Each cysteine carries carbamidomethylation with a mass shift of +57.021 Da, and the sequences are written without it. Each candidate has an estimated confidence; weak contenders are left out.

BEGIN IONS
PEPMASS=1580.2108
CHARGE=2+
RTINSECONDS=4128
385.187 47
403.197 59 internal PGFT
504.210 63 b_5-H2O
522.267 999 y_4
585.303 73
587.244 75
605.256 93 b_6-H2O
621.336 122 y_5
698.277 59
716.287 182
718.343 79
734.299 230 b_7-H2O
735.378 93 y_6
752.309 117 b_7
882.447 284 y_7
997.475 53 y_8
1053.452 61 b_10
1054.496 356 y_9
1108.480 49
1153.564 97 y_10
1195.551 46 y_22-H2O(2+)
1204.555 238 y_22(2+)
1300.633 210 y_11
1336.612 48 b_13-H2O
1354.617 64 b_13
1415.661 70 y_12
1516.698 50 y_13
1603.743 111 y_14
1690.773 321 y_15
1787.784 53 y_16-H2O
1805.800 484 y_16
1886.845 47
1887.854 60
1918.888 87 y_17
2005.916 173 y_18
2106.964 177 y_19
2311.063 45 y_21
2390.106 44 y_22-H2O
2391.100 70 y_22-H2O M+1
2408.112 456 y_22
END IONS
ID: N(+0.98)FTGTTEPGFTSIN(+0.98)SSTDFVGDFNVPSYR
Certainty: 95%
Alternatives: none found
Modifications: deamidation on N1 and deamidation on N14
Elemental formula: C140H199N33O51
Monoisotopic mass: 3158.3993 Da
Error: +2.5 ppm
Share of listed intensity explained: 89%
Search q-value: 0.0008
Species: Synechocystis sp.
Observed mass: 3158.407 Da

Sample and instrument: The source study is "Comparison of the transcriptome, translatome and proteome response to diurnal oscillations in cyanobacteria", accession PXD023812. Material from Synechocystis sp. PCC 6803 substr. GT-I was analysed. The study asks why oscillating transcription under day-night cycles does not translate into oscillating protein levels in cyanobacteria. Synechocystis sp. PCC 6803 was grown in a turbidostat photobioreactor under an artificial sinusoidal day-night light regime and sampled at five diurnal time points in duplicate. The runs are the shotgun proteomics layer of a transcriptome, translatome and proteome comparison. Sample conditions: strain: PCC 6803 substrain GT-I; material: cells; medium: BG-11; setting: turbidostat photobioreactor, artificial day-night light regime, 7% CO2. enzyme=trypsin. For these measurements the instrument was Q Exactive HF and fragmentation was done by HCD.